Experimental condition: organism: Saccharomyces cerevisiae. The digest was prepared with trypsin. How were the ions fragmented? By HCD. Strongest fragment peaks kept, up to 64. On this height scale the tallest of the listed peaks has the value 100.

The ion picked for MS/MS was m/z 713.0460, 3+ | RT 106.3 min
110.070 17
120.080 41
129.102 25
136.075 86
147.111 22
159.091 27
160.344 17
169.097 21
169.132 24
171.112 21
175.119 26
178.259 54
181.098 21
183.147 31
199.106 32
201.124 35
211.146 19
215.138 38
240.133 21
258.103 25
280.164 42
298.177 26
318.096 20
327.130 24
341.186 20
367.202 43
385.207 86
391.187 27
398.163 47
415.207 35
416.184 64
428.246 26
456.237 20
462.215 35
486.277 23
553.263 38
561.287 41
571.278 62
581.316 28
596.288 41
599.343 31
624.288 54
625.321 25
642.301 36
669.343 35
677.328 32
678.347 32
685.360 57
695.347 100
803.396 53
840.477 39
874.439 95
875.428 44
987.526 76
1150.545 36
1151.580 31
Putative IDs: {"LTEALAIQFYLANQVADEK": 0.99}
Modified residues: none | Bonds covered: 10 of 18 | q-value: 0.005 | Neutral mass: 2136.116 Da | Residues the ladder does not order: L1-T2, E3-A6, I7-Q8, F9-Y10, N13-Q14, D17-E18
Assigned peaks: 120.080 immonium F; 129.102 y1-H2O+; 136.075 immonium Y; 147.111 y1+; 215.138 b2+; 385.207 int. EALA; 391.187 y3+; 462.215 y4+; 561.287 y5+; 599.343 b6+; 803.396 y7+; 840.477 b8+; 874.439 y8+; 987.526 y9+